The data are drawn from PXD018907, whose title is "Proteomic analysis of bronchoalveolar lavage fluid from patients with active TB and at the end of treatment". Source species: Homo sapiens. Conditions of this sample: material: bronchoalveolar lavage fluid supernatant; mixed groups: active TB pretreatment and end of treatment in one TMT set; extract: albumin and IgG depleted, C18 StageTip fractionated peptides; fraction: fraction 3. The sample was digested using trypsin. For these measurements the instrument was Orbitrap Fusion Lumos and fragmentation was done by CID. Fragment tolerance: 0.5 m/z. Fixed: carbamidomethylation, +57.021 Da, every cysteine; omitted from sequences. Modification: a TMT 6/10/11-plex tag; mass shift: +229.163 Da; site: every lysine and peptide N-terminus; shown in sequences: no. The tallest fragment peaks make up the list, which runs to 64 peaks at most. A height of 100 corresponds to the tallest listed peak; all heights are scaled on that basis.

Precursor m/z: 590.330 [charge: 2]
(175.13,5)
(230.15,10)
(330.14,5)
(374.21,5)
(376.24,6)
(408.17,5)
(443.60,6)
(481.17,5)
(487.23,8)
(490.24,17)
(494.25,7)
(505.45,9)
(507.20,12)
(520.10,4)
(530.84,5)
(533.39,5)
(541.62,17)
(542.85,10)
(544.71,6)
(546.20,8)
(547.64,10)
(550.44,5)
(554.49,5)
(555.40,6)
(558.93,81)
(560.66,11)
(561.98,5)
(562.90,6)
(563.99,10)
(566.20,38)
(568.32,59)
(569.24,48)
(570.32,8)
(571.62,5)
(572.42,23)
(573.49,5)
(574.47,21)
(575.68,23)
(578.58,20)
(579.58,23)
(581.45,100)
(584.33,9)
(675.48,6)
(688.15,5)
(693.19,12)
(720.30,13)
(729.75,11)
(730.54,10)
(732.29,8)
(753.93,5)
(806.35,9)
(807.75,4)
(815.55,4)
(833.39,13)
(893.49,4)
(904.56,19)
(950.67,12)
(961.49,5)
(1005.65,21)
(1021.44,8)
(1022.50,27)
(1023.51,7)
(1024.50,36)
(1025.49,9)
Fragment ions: 175.13 is y1 +R, 505.45 is y5, 693.19 is y7 +ST, 806.35 is y8 +L, 893.49 is y9 +S, 374.21 is b2 +GS, 574.47 is b4 +LS, 732.29 is b6 +TG, 833.39 is b7 +T, 904.56 is b8 +A, 1005.65 is b9 +T, 330.14 is y3-NH3, 815.55 is b7-H2O, 581.45 is prec-H2O++
Interpretation: GSLSTGTATR (0.99)
PTMs: only the fixed ones
Theoretical neutral mass: 1178.6458 Da
Cleavages seen: 9 of 9
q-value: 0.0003
Neutral mass: 1178.645 Da
Cleavage: one end was not made by the enzyme